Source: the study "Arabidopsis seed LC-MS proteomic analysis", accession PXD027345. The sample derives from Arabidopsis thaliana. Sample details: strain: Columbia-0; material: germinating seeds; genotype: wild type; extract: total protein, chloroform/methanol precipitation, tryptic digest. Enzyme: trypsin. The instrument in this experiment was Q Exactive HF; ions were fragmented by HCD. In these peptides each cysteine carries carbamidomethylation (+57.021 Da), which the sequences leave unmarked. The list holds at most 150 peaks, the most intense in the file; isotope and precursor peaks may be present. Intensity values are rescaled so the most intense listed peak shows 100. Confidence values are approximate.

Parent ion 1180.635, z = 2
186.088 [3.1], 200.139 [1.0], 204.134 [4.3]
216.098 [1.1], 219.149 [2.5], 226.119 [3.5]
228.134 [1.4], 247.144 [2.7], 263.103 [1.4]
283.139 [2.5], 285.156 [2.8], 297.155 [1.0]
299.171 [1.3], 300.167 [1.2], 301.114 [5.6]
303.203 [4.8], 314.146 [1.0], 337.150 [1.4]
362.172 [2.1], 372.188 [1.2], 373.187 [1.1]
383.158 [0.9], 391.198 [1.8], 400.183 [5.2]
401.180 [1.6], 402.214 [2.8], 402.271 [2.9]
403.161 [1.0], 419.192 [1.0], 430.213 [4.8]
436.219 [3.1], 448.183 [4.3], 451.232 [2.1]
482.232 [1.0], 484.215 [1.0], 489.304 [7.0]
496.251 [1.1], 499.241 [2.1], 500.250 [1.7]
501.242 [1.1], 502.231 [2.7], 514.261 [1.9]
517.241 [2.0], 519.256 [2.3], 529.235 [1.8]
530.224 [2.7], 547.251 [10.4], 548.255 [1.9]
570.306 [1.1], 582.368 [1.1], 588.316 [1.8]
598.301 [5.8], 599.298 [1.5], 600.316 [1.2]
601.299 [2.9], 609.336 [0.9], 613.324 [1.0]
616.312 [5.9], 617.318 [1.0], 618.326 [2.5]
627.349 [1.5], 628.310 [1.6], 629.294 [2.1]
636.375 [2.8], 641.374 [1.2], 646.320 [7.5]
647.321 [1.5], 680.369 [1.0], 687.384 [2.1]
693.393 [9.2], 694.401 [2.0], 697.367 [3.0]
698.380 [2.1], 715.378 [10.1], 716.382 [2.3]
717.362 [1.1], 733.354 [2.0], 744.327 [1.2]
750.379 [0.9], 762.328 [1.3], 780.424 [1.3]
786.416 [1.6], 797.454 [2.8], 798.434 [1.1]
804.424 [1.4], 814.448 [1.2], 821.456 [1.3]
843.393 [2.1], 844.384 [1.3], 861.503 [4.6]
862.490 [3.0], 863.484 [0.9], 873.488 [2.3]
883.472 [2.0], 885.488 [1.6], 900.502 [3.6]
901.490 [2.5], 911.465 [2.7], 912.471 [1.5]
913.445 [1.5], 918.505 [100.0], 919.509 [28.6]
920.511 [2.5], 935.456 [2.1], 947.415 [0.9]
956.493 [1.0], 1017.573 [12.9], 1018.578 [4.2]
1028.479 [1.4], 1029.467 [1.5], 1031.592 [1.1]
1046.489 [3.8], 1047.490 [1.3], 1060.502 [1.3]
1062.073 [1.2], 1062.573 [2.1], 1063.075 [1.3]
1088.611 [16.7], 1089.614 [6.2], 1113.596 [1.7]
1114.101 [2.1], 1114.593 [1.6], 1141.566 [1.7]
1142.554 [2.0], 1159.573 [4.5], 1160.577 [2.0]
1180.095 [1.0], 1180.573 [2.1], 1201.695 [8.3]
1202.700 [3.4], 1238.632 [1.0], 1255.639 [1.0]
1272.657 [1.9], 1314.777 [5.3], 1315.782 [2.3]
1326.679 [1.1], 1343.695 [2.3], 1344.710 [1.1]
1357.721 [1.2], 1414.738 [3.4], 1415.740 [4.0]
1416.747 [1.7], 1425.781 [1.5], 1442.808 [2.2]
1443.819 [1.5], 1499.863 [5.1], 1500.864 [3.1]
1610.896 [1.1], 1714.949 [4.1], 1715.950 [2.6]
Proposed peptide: FDGQVSQGQLIAVPQGFSVVKR (45%); or FDGQVSQGQLIVAPQGFSVVKR (20%)
Precursor neutral mass: 2359.255 Da
Peak assignments (first sequence):
mz,ion
263.103,b2+
448.183,b4+
547.251,b5+
947.415,b9+
1060.502,b10+
1343.695,b13+
529.235,b5-H2O+
530.224,b5-NH3+
744.327,b7-H2O+
1326.679,b13-NH3+
519.256,a5+
548.255,b5+ 13C
1344.710,b13+ 13C